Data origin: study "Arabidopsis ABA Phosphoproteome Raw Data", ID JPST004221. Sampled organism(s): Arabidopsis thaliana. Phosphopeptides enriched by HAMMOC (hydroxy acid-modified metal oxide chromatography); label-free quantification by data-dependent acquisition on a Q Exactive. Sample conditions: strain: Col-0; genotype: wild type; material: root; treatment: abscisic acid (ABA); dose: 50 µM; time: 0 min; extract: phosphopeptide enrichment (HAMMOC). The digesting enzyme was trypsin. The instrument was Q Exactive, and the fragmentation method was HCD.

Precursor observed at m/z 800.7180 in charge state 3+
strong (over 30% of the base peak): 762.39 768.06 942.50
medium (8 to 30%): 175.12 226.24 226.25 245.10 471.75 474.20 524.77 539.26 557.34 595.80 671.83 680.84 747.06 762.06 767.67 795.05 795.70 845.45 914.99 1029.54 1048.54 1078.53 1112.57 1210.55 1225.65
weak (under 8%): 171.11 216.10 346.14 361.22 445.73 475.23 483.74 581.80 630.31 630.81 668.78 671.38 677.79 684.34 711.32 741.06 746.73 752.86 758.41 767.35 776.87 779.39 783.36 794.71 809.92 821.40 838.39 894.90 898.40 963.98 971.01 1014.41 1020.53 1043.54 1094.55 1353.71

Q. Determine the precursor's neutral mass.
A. 2399.132 Da, the result of (m/z minus 1.00728) times 3.

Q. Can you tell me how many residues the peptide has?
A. Residue count: 21.

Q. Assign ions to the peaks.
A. 175.12 -> y1 +R, 361.22 -> y3 +SV, 557.34 -> y5 +PV, 671.38 -> y6 +N, 758.41 -> y7 +S, 845.45 -> y8 +S, 942.50 -> y9 +P, 471.75 -> y9++, 1043.54 -> y10 +T, 1210.55 -> y11 +S(+79.97), 963.98 -> y17++, 1078.53 -> y19++ +TQ, 245.10 -> b2 +PM(+15.99), 346.14 -> b3 +T, 474.20 -> b4 +Q, 684.34 -> b6 +PI, 821.40 -> b7 +H, 475.23 -> b8++ +Q, 539.26 -> b9++ +Q, 595.80 -> b10++ +I, 1112.57 -> y11-H3PO4, 1225.65 -> y12-H3PO4, 1353.71 -> y13-H3PO4, 809.92 -> y15-H3PO4++, 914.99 -> y17-H3PO4++, 1029.54 -> y19-H3PO4++, 630.31 -> b11-H3PO4++, 680.84 -> b12-H3PO4++, 768.06 -> precursor-H3PO4+++, 779.39 -> precursor-CH4SO+++, 794.71 -> precursor-H2O+++, 795.05 -> precursor-NH3+++, 630.81 -> b11-H3PO4++ M+1

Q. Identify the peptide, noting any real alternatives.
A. PM(+15.99)TQPIHQQIS(+79.97)TPSSNPVSVR [highly likely, 90%] / PM(+15.99)TQPIHQQIST(+79.97)PSSNPVSVR [less likely, 10%]

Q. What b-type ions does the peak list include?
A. b2, b3, b4, b6, b7, b8, b9 and b10.

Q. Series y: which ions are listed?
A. y1, y3, y5, y6, y7, y8, y9, y10, y11, y17 and y19.

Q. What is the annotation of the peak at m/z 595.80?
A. The peak at m/z 595.80 is the ion b10++, which here means the first 10 residues (PMTQPIHQQI), charge 2+.

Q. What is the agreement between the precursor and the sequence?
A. Error +0.7 ppm vs. calculated m/z 800.7174.